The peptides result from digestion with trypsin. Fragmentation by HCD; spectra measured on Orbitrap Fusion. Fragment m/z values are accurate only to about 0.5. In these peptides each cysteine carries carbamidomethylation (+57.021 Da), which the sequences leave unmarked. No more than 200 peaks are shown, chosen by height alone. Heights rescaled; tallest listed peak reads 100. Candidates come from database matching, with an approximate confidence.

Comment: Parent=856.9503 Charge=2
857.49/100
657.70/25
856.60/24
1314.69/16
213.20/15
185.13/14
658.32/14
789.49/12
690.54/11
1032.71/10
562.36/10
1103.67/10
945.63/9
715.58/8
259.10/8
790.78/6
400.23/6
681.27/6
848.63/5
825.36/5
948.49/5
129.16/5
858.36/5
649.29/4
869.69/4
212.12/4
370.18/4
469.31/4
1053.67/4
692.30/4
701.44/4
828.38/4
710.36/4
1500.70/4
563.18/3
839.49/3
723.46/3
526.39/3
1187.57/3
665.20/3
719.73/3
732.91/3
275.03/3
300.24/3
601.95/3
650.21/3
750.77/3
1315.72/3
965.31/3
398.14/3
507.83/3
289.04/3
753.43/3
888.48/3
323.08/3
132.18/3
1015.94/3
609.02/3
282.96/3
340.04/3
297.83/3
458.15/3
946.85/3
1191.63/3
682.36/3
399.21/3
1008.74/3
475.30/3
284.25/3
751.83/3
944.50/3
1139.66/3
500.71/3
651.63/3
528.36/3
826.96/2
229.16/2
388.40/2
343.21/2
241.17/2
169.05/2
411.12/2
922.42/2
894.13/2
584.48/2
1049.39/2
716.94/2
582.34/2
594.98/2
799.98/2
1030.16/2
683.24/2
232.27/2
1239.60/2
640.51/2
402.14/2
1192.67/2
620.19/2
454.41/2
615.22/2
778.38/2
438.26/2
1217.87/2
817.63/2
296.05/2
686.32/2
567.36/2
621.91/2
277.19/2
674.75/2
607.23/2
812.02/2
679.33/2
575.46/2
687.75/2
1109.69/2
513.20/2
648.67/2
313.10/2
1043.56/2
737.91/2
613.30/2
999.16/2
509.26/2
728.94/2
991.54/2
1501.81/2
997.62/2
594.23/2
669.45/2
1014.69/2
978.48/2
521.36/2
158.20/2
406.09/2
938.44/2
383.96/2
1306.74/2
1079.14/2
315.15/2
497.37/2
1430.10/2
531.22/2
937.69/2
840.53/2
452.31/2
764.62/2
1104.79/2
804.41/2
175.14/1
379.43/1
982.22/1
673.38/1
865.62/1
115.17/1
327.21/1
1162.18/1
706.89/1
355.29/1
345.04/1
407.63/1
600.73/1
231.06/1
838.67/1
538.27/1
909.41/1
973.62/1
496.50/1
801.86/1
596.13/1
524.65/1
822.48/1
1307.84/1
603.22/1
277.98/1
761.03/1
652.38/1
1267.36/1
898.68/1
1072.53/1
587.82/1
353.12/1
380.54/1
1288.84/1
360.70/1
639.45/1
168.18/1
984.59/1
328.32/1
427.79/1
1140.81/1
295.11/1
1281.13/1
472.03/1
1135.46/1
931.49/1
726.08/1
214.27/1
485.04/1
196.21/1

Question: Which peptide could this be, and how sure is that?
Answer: {"VIADPNASGVVQSSVGGR": "high, 99%"}

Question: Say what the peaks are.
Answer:
175.14	y1
232.27	y2
289.04	y3
388.40	y4
475.30	y5
562.36	y6
690.54	y7
789.49	y8
888.48	y9
945.63	y10
1032.71	y11
1103.67	y12
1217.87	y13
1314.69	y14
657.70	y14++
715.58	y15++
1500.70	y16
213.20	b2
284.25	b3
681.27	b7
825.36	b9
158.20	y1-NH3
673.38	y7-NH3
1014.69	y11-H2O
185.13	a2
582.34	a6
563.18	y6 iso1
682.36	b7 iso1
1104.79	y12 iso1
1315.72	y14 iso1
1501.81	y16 iso1

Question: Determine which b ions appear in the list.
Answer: b2, b3, b7 and b9.

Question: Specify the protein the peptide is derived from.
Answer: RND efflux transporter, MFP subunit (TK0001_2951, A0A2N9AQF8), residues 289 to 306; number of other genes with the same peptide: 1.

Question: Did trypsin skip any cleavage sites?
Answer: There are none.

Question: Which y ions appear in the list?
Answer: y1, y2, y3, y4, y5, y6, y7, y8, y9, y10, y11, y12, y13, y14, y15 and y16.